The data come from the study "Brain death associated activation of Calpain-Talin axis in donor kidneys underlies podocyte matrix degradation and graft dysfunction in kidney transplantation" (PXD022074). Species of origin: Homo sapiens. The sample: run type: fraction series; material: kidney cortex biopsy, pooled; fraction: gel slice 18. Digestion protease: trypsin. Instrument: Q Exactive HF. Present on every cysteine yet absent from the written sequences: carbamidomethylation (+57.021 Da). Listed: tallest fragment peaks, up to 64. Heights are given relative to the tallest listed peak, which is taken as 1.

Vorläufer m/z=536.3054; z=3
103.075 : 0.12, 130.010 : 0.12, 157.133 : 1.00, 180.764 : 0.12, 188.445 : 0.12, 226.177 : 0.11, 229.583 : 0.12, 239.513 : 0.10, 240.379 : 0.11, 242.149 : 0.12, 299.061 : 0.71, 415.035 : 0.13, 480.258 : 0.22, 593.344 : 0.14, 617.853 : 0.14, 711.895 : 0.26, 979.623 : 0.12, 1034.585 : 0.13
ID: AIGMSLAKELIFSAR - 0.90
Theoretical neutral mass: 1605.8912 Da
Intensity explained: 52%
Protein: Methylglutaconyl-CoA hydratase, mitochondrial (AUH, Q13825)
Location: 227-241
Interpreted peaks: 157.133 (a(2)), 242.149 (b(3)), 480.258 (y(4)), 593.344 (y(5)), 617.853 (y(11)^2), 711.895 (y(13)^2), 1034.585 (y(9))